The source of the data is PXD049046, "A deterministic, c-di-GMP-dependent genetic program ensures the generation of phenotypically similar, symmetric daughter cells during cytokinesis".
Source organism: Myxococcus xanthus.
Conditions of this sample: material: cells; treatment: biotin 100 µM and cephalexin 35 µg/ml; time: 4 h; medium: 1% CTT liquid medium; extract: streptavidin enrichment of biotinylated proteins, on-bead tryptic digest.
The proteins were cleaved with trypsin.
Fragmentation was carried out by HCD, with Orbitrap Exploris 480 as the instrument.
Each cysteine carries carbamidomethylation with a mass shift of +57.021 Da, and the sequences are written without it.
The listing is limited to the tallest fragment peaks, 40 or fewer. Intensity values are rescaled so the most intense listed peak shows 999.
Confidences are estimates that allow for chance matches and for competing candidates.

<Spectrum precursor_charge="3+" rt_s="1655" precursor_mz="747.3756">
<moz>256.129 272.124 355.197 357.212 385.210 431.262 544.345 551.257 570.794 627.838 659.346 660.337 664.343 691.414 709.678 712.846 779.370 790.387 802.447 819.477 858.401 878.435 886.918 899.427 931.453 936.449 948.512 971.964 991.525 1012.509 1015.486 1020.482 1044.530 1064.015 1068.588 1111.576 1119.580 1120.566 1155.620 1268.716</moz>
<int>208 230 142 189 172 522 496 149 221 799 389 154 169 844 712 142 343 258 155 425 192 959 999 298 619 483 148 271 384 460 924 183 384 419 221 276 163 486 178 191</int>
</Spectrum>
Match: IPSAVGYQPTLATEMGGLQER and a sodium ion in place of a proton (+21.982 Da), position not fixed by the fragments (low, 40%); alternatively another sequence or form (low, 60%)
Neutral mass: 2239.105 Da
Matched peaks: internal PSA 256.13 | internal PSAV 355.20 | y6 659.35 | y20^3 709.68 | y13^2 712.85 | y7 790.39 | y15^2 858.40 | y16^2 886.92 | y17^2 936.45 | y18^2 971.96 | y19^2 1015.49 | y20^2 1064.02